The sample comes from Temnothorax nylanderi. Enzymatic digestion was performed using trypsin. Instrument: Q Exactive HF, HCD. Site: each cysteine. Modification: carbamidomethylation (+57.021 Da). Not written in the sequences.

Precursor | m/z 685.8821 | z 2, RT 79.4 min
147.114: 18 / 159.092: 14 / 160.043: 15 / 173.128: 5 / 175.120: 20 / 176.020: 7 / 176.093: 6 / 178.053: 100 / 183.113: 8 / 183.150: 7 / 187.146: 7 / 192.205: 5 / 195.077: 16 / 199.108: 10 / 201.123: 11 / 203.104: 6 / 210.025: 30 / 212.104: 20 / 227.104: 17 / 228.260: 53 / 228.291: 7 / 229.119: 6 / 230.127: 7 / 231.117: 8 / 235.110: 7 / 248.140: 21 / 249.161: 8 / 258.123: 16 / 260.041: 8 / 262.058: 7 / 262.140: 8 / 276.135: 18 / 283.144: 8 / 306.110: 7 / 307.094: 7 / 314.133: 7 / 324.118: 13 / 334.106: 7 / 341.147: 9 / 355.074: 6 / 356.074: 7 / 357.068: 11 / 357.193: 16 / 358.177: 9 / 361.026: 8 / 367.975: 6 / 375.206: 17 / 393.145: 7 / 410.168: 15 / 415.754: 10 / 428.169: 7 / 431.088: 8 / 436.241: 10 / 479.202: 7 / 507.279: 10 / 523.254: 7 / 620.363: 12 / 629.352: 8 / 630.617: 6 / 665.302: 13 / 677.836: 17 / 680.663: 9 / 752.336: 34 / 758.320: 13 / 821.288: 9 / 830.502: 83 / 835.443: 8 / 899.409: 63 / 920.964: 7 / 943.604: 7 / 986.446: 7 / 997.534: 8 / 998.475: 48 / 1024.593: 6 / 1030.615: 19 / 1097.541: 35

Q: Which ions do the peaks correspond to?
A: 147.114 is y1; 436.241 is y4; 507.279 is y5; 620.363 is y6; 830.502 is y8; 415.754 is y8(2+); 1030.615 is y10; 212.104 is b2; 341.147 is b3; 195.077 is b2-NH3; 324.118 is b3-NH3; 410.168 is b4-H2O; 523.254 is b5-H2O; 314.133 is internal PES

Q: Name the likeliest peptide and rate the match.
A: NPESLPLLATSTK (near certain, 99%)
Probable co-eluting peptide: QFVVFSSVSCGR (2+, m/z 686.84): 175.120 is y1; 276.135 is b2; 375.206 is b3; 479.202 is y4; 665.302 is y6; 752.336 is y7; 899.409 is y8; 998.475 is y9; 1097.541 is y10